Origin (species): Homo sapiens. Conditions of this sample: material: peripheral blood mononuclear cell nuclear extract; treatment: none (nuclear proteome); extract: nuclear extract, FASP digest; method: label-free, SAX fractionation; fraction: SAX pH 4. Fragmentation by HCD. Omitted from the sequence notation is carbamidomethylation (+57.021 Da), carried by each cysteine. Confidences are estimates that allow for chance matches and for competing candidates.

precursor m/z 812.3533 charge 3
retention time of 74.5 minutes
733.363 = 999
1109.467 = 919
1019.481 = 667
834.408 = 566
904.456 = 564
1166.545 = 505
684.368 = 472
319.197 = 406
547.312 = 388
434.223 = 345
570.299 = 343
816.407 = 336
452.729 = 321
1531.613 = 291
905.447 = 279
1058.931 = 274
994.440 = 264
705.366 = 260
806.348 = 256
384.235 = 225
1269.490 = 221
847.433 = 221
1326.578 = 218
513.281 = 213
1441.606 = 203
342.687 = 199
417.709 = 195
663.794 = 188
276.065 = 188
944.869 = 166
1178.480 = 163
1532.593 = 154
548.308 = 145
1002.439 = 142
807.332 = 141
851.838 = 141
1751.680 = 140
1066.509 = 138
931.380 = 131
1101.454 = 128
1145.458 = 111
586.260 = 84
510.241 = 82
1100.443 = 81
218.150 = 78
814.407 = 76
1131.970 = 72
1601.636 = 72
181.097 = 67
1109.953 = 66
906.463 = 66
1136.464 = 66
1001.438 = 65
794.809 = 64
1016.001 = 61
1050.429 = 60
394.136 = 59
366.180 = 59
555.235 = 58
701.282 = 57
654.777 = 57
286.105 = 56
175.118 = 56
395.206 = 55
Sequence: RVQEGYTCDCFDGYHLDTAK
Chance of being right: 0.99
Alternative assignments: none
Mods: only the fixed ones | Molecular formula: C103H151N29O36S2 | Theoretical neutral mass: 2434.0318 Da | Error: +2.6 ppm | Intensity explained: 80% | Protein: Latent-transforming growth factor beta-binding protein 1 (LTBP1, Q14766) | Protein positions: 1638-1657 | Protein's organism: Homo sapiens | Precursor neutral mass: 2434.038 Da | Order taken from the database: R1-Q3, A19-K20
Ions assigned: {"218.15": "y2", "319.20": "y3", "434.22": "y4", "547.31": "y5", "684.37": "y6", "342.69": "y6^2", "847.43": "y7", "904.46": "y8", "452.73": "y8^2", "1019.48": "y9", "510.24": "y9^2", "1166.55": "y10", "1326.58": "y11", "663.79": "y11^2", "1441.61": "y12", "1601.64": "y13", "851.84": "y14^2", "384.24": "b3", "513.28": "b4", "570.30": "b5", "733.36": "b6", "834.41": "b7", "417.71": "b7^2", "994.44": "b8", "1109.47": "b9", "555.24": "b9^2", "1269.49": "b10", "794.81": "b13^2", "1751.68": "b14", "944.87": "b15^2", "1058.93": "b17^2", "816.41": "b7-H2O", "1100.44": "b18-H2O^2", "1136.46": "b19-NH3^2", "705.37": "a6", "806.35": "prec-H2O^3", "276.07": "int. CD", "366.18": "int. HLD"}